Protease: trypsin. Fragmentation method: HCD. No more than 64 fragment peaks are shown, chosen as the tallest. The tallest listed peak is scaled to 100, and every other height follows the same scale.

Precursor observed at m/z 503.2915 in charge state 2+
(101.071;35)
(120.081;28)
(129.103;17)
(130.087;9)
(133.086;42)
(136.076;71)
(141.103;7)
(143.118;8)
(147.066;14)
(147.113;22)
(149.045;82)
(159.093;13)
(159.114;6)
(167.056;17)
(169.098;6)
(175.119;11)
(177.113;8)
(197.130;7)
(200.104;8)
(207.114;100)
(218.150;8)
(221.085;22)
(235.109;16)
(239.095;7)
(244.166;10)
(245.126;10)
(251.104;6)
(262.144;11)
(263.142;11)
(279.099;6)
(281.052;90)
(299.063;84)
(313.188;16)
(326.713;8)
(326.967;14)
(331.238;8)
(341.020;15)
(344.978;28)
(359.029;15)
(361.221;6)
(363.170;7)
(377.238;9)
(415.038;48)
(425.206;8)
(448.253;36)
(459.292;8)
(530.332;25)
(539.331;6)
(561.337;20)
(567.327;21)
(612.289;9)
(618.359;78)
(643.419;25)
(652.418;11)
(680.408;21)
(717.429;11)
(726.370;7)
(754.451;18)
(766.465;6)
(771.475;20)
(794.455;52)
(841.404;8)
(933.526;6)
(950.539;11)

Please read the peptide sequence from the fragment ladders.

From precursor m/z 503.2915 and charge 2+, the neutral mass comes to 1004.568 Da.

From a start of water plus a proton (19.018), the y ions read from the C-terminal end:
y1 147.113: +128.095 = K
y2 218.150: +71.037 = A
y3 331.238: +113.088 = L/I
y4 459.292: +128.054 = Q
y5 530.332: +71.040 = A
y6 643.419: +113.087 = L/I
y7 771.475: +128.056 = Q
From: last y ion; to: whole peptide (MH+); difference: 234.10 = a mass that would fit A + Y, or F + S, or H + P

The b series is read from the N-terminus and starts from a proton (1.007):
b2 235.109: +234.102 = a mass that would fit A + Y, or F + S, or H + P
b3 363.170: +128.061 = Q

Partial sequence: (234.102 Da)QLAQLAK. Any L could be I.

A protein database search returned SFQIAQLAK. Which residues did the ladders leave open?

Gap 234.102 -> SF (234.100)
Peptide mass: 1004.565 Da (calculated).

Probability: 0.99
Labelled peaks: a2 207.114; imm Q 101.071; imm F 120.081; y6 643.419; y5 530.332; y1 147.113; y7 771.475; y7-NH3 754.451; y1-H2O 129.103; int QIA 313.188; b2 235.109; y1-NH3 130.087; y3 331.238; y2 218.150; y4 459.292; b3 363.170